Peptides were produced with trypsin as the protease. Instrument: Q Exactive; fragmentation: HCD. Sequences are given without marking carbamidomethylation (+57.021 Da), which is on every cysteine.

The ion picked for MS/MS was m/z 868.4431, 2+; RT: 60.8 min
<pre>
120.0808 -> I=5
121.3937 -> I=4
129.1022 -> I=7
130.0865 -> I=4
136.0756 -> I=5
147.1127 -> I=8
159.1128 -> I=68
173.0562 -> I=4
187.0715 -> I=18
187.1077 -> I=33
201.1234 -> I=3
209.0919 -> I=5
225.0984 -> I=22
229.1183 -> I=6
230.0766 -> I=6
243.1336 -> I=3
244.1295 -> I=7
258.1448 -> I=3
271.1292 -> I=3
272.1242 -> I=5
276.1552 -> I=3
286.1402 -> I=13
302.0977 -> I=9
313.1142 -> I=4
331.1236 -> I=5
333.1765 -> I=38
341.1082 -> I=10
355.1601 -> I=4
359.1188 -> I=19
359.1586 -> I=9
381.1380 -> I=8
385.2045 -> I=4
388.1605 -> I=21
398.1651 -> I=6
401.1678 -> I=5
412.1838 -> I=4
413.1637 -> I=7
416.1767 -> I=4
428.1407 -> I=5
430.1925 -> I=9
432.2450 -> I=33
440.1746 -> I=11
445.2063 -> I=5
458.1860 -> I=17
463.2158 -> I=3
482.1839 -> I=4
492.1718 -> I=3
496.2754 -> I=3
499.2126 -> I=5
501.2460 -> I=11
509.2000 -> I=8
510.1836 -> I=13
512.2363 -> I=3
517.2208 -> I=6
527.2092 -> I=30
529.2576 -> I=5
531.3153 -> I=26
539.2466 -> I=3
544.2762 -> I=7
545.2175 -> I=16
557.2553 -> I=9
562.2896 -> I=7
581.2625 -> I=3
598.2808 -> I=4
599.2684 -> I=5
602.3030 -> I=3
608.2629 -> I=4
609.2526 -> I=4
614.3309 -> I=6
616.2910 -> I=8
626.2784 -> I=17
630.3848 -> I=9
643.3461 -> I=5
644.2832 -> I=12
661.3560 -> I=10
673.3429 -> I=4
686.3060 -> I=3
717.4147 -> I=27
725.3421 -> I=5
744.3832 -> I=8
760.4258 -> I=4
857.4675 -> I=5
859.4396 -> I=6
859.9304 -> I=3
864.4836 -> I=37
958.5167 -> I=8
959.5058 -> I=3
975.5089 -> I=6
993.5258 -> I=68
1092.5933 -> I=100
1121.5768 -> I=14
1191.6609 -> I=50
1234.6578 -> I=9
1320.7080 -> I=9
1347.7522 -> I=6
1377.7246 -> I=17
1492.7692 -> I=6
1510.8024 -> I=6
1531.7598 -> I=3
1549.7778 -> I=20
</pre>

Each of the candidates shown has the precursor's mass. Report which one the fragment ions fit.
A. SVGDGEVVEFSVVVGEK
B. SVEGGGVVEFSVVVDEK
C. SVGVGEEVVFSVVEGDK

Choice A (SVGDGEVVEFSVVVGEK). Matched b and y ions by option: 20 for A, 5 for B and 6 for C.

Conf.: 0.99
Explained peaks: 147.1127 -> y1 | 276.1552 -> y2 | 333.1765 -> y3 | 432.2450 -> y4 | 531.3153 -> y5 | 630.3848 -> y6 | 717.4147 -> y7 | 864.4836 -> y8 | 993.5258 -> y9 | 1092.5933 -> y10 | 1191.6609 -> y11 | 1320.7080 -> y12 | 1377.7246 -> y13 | 1549.7778 -> y15 | 187.1077 -> b2 | 244.1295 -> b3 | 359.1586 -> b4 | 416.1767 -> b5 | 545.2175 -> b6 | 644.2832 -> b7 | 129.1022 -> y1-H2O | 130.0865 -> y1-NH3 | 258.1448 -> y2-H2O | 975.5089 -> y9-H2O | 1531.7598 -> y15-H2O | 398.1651 -> b5-H2O | 527.2092 -> b6-H2O | 626.2784 -> b7-H2O | 725.3421 -> b8-H2O | 159.1128 -> a2 | 616.2910 -> a7 | 859.4396 -> precursor-H2O^2+ | 859.9304 -> precursor-NH3^2+ | 173.0562 -> GD internal | 187.0715 -> GE internal | 201.1234 -> EV-CO internal | 229.1183 -> EV internal | 230.0766 -> GDG internal | 272.1242 -> VGD internal | 286.1402 -> GEV internal | 302.0977 -> DGE internal | 359.1188 -> GDGE internal | 401.1678 -> DGEV internal | 463.2158 -> VEFS internal | 120.0808 -> imm(F)